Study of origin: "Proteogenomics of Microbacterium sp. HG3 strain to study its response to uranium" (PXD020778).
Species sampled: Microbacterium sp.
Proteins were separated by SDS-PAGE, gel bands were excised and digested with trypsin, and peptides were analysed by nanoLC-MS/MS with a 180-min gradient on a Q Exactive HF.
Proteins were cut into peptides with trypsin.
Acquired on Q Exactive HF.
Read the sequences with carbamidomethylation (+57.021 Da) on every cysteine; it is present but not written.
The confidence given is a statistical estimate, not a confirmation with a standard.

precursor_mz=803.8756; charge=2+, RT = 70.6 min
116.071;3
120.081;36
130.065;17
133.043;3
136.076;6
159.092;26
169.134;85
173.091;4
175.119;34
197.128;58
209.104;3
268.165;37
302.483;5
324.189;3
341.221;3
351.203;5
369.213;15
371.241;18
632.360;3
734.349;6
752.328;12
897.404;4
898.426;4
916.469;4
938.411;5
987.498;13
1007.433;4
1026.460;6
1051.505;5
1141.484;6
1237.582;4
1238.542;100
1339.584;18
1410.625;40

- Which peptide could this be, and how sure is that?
  PVATPDQ[Deamidated]YAEMLDR 99%

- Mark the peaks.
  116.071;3 ?
120.081;36 ?
130.065;17 ?
133.043;3 ?
136.076;6 immonium Y
159.092;26 ?
169.134;85 a2
173.091;4 internal-AT
175.119;34 y1
197.128;58 b2
209.104;3 ?
268.165;37 b3
302.483;5 ?
324.189;3 ?
341.221;3 a4
351.203;5 b4-H2O
369.213;15 b4
371.241;18 ?
632.360;3 ?
734.349;6 y6
752.328;12 ?
897.404;4 y7
898.426;4 ?
916.469;4 ?
938.411;5 ?
987.498;13 ?
1007.433;4 ?
1026.460;6 y8
1051.505;5 ?
1141.484;6 y9
1237.582;4 ?
1238.542;100 y10
1339.584;18 y11
1410.625;40 y12

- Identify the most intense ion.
  Assignment for m/z 1238.542: y10, i.e. the last 10 residues (PDQYAEMLDR), charge 1+.

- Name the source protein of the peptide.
  Fructose-bisphosphate aldolase (fba, A0A4Y4B516, Microbacterium maritypicum), residues 2 to 15 (not unique: other genes encoding it, 1).

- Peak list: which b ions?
  b2, b3 and b4.

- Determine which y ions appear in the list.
  y1, y6, y7, y8, y9, y10, y11 and y12.